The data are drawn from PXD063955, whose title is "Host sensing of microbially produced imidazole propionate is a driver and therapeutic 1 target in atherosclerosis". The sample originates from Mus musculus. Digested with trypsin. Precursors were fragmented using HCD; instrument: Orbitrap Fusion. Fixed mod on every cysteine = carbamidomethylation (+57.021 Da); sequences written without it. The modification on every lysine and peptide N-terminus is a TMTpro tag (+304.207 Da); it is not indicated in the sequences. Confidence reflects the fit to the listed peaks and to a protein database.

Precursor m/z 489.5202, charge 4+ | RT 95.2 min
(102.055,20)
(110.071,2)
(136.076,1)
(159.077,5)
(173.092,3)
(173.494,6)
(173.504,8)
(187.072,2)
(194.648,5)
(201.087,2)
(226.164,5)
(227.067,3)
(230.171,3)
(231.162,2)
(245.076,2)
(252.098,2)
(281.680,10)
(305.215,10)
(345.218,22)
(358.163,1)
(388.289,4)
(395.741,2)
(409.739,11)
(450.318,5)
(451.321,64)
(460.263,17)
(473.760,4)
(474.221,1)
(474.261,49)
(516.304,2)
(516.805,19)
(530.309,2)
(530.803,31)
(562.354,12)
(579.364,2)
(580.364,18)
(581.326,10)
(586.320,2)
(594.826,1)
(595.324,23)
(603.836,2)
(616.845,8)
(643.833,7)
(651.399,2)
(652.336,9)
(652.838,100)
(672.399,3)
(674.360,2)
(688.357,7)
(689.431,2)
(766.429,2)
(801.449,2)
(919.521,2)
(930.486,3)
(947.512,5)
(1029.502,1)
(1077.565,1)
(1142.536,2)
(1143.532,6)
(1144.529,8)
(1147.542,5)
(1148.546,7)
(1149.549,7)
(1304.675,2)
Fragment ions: y1 +K 451.321 | y1 2+ 226.164 | y2 +E 580.364 | y3 +A 651.399 | y4 +D 766.429 | b1 2+ +R 231.162 | b3 +LD 689.431 | b3 2+ 345.218 | b4 2+ +E 409.739 | b5 +E 947.512 | b5 2+ 474.261 | b6 2+ +L 530.803 | b7 2+ +E 595.324 | b8 +D 1304.675 | b8 2+ 652.838 | b9 2+ +A 688.357 | y2-H2O 562.354 | y2-H2O 2+ 281.680 | b3-NH3 672.399 | b4-NH3 801.449 | b5-NH3 930.486 | b7-H2O 2+ 586.320 | b8-H2O 2+ 643.833 | a5 919.521 | int. DA-CO 159.077 | int. AE-CO 173.092 | int. DA 187.072 | int. AE 201.087 | int. DE-H2O 227.067 | int. DE 245.076 | int. LDE 358.163 | immonium E 102.055 | cleaved tag 305.215
Peptide matches: {"RLDEELEDAEK": "99%"}
Mods: only the fixed ones
Elemental formula: C71[13C]14H141N17[15N]4O30
Calculated monoisotopic mass: 1954.0504 Da
Mass error: +0.6 ppm
Share of listed intensity explained: 73%
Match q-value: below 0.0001
From protein: 26S proteasome non-ATPase regulatory subunit 6 (Psmd6, Q99JI4)
Neutral mass: 1954.052 Da
Residues whose order the peaks leave open: L2-D3